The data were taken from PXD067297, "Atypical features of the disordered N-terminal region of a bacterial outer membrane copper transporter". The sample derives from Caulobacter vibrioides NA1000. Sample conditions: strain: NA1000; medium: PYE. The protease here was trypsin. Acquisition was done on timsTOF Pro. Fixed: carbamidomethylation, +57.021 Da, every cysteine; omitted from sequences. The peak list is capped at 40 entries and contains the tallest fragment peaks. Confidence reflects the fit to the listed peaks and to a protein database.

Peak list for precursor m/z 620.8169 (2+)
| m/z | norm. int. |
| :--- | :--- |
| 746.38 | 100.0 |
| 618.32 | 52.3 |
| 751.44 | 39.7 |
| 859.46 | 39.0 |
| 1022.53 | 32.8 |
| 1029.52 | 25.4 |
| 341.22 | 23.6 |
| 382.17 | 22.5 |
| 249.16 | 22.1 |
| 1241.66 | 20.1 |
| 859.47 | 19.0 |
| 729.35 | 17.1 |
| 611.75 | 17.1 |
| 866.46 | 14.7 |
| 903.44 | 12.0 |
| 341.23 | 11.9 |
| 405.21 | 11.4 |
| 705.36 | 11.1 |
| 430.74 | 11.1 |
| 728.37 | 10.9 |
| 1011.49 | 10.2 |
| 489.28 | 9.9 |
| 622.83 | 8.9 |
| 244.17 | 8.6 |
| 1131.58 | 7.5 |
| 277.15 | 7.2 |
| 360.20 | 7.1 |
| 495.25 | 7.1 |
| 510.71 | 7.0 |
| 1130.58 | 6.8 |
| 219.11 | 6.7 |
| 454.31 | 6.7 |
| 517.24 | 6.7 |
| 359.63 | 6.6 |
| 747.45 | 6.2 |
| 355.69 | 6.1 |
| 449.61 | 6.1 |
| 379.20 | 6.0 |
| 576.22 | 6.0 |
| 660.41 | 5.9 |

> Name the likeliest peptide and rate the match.
AFYLQEQSVR, almost certain

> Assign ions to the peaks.
489.28 -> y4, 618.32 -> y5, 746.38 -> y6, 859.46 -> y7, 1022.53 -> y8, 219.11 -> b2, 382.17 -> b3, 495.25 -> b4, 728.37 -> y6-H2O, 729.35 -> y6-NH3, 249.16 -> YL-CO internal, 277.15 -> YL internal, 405.21 -> YLQ internal

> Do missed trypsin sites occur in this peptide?
There are none.